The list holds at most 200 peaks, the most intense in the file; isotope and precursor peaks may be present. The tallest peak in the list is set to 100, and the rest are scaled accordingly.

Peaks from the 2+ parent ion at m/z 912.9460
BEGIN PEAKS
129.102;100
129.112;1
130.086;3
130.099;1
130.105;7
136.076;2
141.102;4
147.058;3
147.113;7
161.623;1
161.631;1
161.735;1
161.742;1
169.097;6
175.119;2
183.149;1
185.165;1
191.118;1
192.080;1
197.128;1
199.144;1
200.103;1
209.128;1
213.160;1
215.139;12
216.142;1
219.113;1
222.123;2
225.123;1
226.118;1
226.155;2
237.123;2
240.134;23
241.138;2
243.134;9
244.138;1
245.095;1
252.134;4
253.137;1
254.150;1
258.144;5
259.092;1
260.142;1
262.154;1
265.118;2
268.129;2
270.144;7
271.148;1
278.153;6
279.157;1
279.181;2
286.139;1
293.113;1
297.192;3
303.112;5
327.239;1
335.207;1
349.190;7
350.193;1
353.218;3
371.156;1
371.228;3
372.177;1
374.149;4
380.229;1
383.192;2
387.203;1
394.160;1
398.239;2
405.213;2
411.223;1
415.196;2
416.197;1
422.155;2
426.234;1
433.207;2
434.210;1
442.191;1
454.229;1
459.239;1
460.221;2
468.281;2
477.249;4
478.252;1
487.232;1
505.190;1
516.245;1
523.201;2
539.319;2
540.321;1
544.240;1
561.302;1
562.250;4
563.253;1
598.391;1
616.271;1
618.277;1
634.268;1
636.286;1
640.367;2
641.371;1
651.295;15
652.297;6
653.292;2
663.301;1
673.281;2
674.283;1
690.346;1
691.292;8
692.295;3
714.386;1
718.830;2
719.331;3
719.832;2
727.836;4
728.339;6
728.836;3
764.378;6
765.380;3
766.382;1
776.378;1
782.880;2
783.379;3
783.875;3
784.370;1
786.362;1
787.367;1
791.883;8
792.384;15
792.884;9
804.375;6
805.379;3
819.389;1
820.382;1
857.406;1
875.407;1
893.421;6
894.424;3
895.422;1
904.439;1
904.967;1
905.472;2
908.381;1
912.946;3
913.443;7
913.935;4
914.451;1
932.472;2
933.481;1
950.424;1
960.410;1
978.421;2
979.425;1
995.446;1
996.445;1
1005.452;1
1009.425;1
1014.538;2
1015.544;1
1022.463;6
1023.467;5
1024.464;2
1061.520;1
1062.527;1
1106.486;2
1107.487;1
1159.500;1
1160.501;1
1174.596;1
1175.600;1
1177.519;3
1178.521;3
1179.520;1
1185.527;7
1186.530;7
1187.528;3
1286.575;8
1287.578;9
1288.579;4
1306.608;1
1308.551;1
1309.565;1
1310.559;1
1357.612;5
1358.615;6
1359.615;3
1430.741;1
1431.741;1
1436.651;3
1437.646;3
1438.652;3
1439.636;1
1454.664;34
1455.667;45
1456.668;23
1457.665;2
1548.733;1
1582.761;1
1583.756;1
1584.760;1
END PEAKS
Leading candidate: LEKPATYEEIC[Propionamide]QAMK, fairly confident, 90%
PTMs: propionamide on C11; Calculated monoisotopic mass: 1823.8798 Da; Precursor mass error: -1.3 ppm; Bonds covered: 13 of 14; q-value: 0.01; Source protein: Glyceraldehyde-3-phosphate dehydrogenase (gapA, L7VQV2); Location: 248-262; Protein's organism: Thermoclostridium stercorarium; Precursor neutral mass: 1823.877 Da; Residues the ladder does not order: L1-E2
Peaks accounted for:
| m/z | ion |
|---|---|
| 147.113 | y1 |
| 278.153 | y2 |
| 349.190 | y3 |
| 477.249 | y4 |
| 651.295 | y5 |
| 764.378 | y6 |
| 893.421 | y7 |
| 1022.463 | y8 |
| 1185.527 | y9 |
| 1286.575 | y10 |
| 1357.612 | y11 |
| 1454.664 | y12 |
| 727.836 | y12++ |
| 1582.761 | y13 |
| 791.883 | y13++ |
| 243.134 | b2 |
| 371.228 | b3 |
| 468.281 | b4 |
| 539.319 | b5 |
| 640.367 | b6 |
| 932.472 | b8 |
| 1061.520 | b9 |
| 1174.596 | b10 |
| 129.102 | y1-H2O |
| 130.086 | y1-NH3 |
| 260.142 | y2-H2O |
| 459.239 | y4-H2O |
| 460.221 | y4-NH3 |
| 634.268 | y5-NH3 |
| 875.407 | y7-H2O |
| 1436.651 | y12-H2O |
| 718.830 | y12-H2O++ |
| 782.880 | y13-H2O++ |
| 225.123 | b2-H2O |
| 353.218 | b3-H2O |
| 215.139 | a2 |
| 904.439 | precursor-NH3++ |
| 912.946 | precursor++ |
| 252.134 | internal PAT-H2O |
| 270.144 | internal PAT |
| 297.192 | internal KPA |
| 372.177 | internal EEI |
| 374.149 | internal C[Propionamide]QA |
| 394.160 | internal TYE |
| 398.239 | internal KPAT |
| 416.197 | internal IC[Propionamide]Q |
| 422.155 | internal YEE |
| 426.234 | internal EKPA |
| 433.207 | internal PATY |
| 487.232 | internal IC[Propionamide]QA |
| 505.190 | internal C[Propionamide]QAM |
| 523.201 | internal TYEE |
| 562.250 | internal PATYE |
| 691.292 | internal PATYEE |
| 136.076 | immonium Y |
| 216.142 | a2 M+1 |
| 244.138 | b2 M+1 |
| 253.137 | internal PAT-H2O M+1 |
| 271.148 | internal PAT M+1 |
| 279.157 | y2 M+1 |
| 350.193 | y3 M+1 |
| 434.210 | internal PATY M+1 |
| 478.252 | y4 M+1 |
| 540.321 | b5 M+1 |
| 563.253 | internal PATYE M+1 |
| 641.371 | b6 M+1 |
| 652.297 | y5 M+1 |
| 692.295 | internal PATYEE M+1 |
| 719.331 | y12-H2O++ M+1 |
| 719.832 | y12-H2O++ M+2 |
| 728.339 | y12++ M+1 |
| 728.836 | y12++ M+2 |
| 765.380 | y6 M+1 |
| 766.382 | y6 M+2 |
| 792.384 | y13++ M+1 |
| 792.884 | y13++ M+2 |
| 894.424 | y7 M+1 |
| 895.422 | y7 M+2 |
| 933.481 | b8 M+1 |
| 1023.467 | y8 M+1 |
| 1024.464 | y8 M+2 |
| 1062.527 | b9 M+1 |
| 1175.600 | b10 M+1 |
| 1186.530 | y9 M+1 |
| 1187.528 | y9 M+2 |
| 1287.578 | y10 M+1 |
| 1288.579 | y10 M+2 |
| 1358.615 | y11 M+1 |
| 1359.615 | y11 M+2 |
| 1437.646 | y12-H2O M+1 |
| 1438.652 | y12-H2O M+2 |
| 1455.667 | y12 M+1 |
| 1456.668 | y12 M+2 |
| 1457.665 | y12 M+3 |
| 1583.756 | y13 M+1 |
| 1584.760 | y13 M+2 |

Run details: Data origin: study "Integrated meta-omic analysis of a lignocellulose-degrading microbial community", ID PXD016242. Sample conditions: organism: SEM1b microbial consortium (Ruminiclostridium thermocellum, Coprothermobacter proteolyticus, Methanothermobacter thermautotrophicus and others); material: cells from culture; medium: spruce cellulose medium; time: 13 h. Protease used: trypsin. MS instrument: Q Exactive | fragmentation: HCD.